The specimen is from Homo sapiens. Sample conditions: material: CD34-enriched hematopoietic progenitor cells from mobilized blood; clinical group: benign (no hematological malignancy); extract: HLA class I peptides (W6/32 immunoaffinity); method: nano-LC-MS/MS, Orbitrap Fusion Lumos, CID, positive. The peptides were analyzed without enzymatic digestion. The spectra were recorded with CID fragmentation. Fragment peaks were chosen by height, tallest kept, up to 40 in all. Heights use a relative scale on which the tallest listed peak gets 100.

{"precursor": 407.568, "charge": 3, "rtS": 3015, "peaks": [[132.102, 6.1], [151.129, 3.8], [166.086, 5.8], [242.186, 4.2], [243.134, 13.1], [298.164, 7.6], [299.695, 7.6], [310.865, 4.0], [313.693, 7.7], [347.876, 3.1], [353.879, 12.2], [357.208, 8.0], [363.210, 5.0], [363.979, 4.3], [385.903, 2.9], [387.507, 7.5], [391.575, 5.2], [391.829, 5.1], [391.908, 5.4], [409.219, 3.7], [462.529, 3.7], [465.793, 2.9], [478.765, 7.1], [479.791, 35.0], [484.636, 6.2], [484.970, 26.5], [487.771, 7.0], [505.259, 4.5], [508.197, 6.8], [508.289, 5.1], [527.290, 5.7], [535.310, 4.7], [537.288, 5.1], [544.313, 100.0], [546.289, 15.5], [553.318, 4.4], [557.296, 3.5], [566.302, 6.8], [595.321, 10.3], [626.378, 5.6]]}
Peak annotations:
298.164  y5(2+)
313.693  b5(2+)
357.208  b6(2+)
409.219  y3
508.289  y4
595.321  y5
626.378  b5
Leading candidate: GRLWISVARY
Est. probability: 0.90
Next best: -
PTMs: none
Explained intensity: 12%
Backbone bonds with an ion: 3 of 9
Protein match: 116 kDa U5 small nuclear ribonucleoprotein component (EFTUD2, Q15029)
Position in protein: 528-537
Neutral mass: 1219.682 Da